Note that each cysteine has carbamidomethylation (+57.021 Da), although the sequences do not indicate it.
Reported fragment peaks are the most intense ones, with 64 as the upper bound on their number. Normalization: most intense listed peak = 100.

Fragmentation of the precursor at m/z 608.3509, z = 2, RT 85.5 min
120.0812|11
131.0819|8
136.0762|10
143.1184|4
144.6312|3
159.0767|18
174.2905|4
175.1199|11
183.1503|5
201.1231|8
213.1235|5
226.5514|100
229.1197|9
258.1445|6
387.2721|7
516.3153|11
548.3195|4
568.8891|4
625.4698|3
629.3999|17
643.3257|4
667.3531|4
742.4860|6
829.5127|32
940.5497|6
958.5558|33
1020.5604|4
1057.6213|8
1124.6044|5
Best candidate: SAVESLLEIVR
Certainty: 0.99
Error: +0.2 ppm; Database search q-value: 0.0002; Protein: Importin N-terminal domain-containing protein (FOMPIDRAFT_154393, S8FSV2); Precursor neutral mass: 1214.687 Da; Order taken from the database: S1-A2, I9-V10
Annotated peaks:
ion	m/z
y8	958.56
y7	829.51
b2	159.08
y5	629.40
y1	175.12
y4	516.32
internal VE	229.12
a2	131.08
y9	1057.62
internal SL	201.12
y3	387.27
y6	742.49
b3	258.14
y8-H2O	940.55

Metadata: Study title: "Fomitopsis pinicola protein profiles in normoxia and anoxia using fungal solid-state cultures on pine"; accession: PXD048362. This one is from Fomitopsis pinicola. For digestion, trypsin was used. Acquisition instrument: Orbitrap Exploris 480.